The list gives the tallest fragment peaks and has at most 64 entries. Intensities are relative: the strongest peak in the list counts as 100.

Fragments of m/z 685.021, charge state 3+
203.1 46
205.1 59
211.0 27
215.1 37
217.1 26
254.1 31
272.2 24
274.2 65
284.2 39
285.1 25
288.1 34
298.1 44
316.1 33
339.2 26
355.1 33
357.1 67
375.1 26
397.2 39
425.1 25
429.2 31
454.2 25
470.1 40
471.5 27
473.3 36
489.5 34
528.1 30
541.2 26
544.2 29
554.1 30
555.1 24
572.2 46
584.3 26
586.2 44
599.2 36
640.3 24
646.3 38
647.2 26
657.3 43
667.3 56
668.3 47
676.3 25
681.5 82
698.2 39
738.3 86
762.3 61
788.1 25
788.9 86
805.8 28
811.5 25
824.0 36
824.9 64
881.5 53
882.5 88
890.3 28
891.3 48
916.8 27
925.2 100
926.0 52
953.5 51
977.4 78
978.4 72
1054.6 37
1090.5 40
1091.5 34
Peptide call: GFSDATIASLISKTEEEVR
Match confidence: 99%
Modified residues: none
Calculated monoisotopic mass: 2052.0375 Da
Explained intensity: 31%
Bonds covered: 10 of 18
Protein: Carbamoyl phosphate synthase arginine-specific large chain (carB, P18185)
Order taken from the database: G1-F2, A8-L10, S12-K13, T14-E17, V18-R19
Ions assigned: y17++ = 925.2, y13++ = 738.3, y14++ = 788.9, y12++ = 681.5, y8 = 977.4, y2 = 274.2, y6 = 762.3, b2 = 205.1, y16++ = 881.5, y9 = 1090.5, b13++ or y11++ = 646.3, y15++ = 824.0, y9 iso1 = 1091.5, y7 or b17++ = 890.3

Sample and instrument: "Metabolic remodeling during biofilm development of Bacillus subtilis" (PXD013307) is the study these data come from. The sample material stems from Bacillus subtilis subsp. subtilis NCIB 3610 = ATCC 6051 = DSM 10. Digestion of the proteins employed trypsin. Method used for fragmentation: HCD. Fragment tolerance: 0.5 m/z.